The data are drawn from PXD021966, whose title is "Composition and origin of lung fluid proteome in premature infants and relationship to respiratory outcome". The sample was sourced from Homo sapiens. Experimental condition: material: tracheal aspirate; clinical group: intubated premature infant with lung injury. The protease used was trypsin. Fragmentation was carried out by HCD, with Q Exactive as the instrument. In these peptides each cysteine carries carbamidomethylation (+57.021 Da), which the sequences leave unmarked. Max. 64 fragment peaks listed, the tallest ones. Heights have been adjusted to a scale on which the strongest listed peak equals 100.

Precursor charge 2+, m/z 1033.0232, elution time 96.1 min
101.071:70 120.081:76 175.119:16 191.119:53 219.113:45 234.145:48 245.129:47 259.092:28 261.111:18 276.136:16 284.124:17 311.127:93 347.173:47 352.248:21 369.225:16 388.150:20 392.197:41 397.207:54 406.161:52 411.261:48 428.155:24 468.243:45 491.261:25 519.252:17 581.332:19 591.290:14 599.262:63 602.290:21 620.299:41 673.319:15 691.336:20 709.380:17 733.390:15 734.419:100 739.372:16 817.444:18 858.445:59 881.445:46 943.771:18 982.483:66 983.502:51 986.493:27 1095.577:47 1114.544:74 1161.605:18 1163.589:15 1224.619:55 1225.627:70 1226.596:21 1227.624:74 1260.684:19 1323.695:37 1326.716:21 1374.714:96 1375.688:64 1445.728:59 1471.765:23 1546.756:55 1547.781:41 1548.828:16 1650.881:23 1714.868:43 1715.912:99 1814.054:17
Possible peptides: {"EEFLTAFLQNYQLAYSK": "99%"}
PTMs: none; Theoretical neutral mass: 2064.0204 Da; Precursor error: +5.5 ppm; Cleavages seen: 13 of 16; Organism: Homo sapiens; Observed mass: 2064.032 Da; Residues whose order the peaks leave open: N10-Y11, S16-K17
Peak labels: 234.145 = y(2); 397.207 = y(3); 468.243 = y(4); 581.332 = y(5); 709.380 = y(6); 986.493 = y(8); 1114.544 = y(9); 1227.624 = y(10); 1374.714 = y(11); 1445.728 = y(12); 259.092 = b(2); 406.161 = b(3); 519.252 = b(4); 620.299 = b(5); 691.336 = b(6); 388.150 = b(3)-H2O; 602.290 = b(5)-H2O; 673.319 = b(6)-H2O; 101.071 = Q immonium; 120.081 = F immonium